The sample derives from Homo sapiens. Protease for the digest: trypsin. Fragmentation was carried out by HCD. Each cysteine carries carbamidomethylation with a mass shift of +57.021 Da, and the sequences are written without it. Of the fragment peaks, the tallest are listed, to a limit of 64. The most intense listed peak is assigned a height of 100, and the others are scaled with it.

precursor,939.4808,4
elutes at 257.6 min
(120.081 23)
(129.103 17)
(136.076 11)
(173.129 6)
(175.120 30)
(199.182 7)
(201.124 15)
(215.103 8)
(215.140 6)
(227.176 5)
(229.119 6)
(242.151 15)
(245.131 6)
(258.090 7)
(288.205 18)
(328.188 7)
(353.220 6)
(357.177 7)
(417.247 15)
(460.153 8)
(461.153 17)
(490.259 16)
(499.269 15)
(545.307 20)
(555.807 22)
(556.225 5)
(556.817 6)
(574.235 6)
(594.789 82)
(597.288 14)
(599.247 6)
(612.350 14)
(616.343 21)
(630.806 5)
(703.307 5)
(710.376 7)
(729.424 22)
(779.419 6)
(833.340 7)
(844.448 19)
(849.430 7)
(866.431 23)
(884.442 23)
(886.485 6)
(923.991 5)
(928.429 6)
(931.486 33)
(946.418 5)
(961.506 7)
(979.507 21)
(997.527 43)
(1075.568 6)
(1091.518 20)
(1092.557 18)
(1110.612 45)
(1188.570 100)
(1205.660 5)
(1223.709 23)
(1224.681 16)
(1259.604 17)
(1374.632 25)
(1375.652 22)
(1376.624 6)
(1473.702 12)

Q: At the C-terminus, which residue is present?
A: R (arginine).

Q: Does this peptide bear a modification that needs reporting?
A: Yes; cyclisation to pyroglutamate on the N-terminus.

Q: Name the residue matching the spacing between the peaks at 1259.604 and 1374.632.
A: Measured gap 115.028 versus residue mass 115.027: a match to aspartate (D).

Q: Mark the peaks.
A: 1188.57 y10; 594.79 y10 2+; 1110.61 b10; 997.53 b9; 931.49 y8; 175.12 y1; 1374.63 y12; 884.44 b8; 866.43 b8-H2O; 1223.71 b11; 729.42 y6; 555.81 b10 2+; 979.51 b9-H2O; 616.34 y5; 1091.52 y9; 545.31 y4; 844.45 y7; 288.21 y2; 1259.60 y11; 461.15 int. SEED; 490.26 b9-H2O 2+; 417.25 y3; 499.27 b9 2+; 201.12 int. LS; 242.15 int. LQ; 612.35 b11 2+; 597.29 b5; 1473.70 y13; 460.15 int. PCSD; 215.10 int. VD; 328.19 int. LVD; 357.18 int. DLQ; 258.09 int. PC; 710.38 b6; 199.18 int. II-CO; 173.13 int. LS-CO; 245.13 int. ML; 353.22 b3; 229.12 int. DL; 227.18 int. II

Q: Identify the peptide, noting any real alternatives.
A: [Gln->pyro-Glu]-QLKEDLSSIILLSEEDLQMLVDAPCSDLAQELR
Match confidence: 99%
Next best: n/a

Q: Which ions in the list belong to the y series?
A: y1, y2, y3, y4, y5, y6, y7, y8, y9, y10, y11, y12 and y13.

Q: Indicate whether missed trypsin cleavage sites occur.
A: Count: 1. Location: after K3.

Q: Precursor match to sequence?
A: The error is +6.6 ppm relative to the theoretical m/z of 939.4746.